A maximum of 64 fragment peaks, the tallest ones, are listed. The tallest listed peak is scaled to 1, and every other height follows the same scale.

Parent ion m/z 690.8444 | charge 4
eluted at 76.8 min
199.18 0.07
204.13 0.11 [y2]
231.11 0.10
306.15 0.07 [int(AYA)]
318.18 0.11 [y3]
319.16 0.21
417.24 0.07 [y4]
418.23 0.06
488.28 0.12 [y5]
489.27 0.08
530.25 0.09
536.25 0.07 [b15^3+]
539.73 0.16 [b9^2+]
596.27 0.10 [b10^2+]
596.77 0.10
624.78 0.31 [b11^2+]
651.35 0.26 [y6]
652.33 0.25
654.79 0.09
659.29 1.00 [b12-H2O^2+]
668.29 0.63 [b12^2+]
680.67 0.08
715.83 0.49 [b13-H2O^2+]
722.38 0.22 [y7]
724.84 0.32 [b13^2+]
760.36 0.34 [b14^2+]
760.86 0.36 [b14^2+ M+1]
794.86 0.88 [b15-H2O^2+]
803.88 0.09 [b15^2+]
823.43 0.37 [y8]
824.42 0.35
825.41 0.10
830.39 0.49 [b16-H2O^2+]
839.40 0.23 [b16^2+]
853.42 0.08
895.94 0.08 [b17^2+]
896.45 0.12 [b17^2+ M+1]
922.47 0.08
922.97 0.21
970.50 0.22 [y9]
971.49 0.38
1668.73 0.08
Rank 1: M(ox)THHHPTGYLGSLASALFTAYAVNGK
Estimated confidence: 99%
Monoisotopic mass: 2759.3490 Da | Precursor error: -0.2 ppm | Explained intensity: 75% | Cleavages seen: 16 of 25 | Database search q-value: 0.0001 | Source protein: ADP-ribosylhydrolase ARH1 (Adprh, P54923) | Protein's organism: Mus musculus | Neutral mass: 2759.348 Da | Order not fixed by the main ion series: M1-Y9, G25-K26

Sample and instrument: The material is from Mus musculus. The study profiles protein ubiquitination in mouse macrophages polarized by different stimuli. Macrophages treated with PBS (control), LPS (pro-inflammatory) or IL-4 (alternative stimulation) were subjected to ubiquitin-remnant (K-ε-GG) peptide enrichment and label-free LC-MS/MS, one run per condition. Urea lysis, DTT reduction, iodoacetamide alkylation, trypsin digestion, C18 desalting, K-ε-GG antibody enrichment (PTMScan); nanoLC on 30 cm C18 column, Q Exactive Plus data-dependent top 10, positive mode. Cleaved with trypsin. Fragmentation mode: HCD.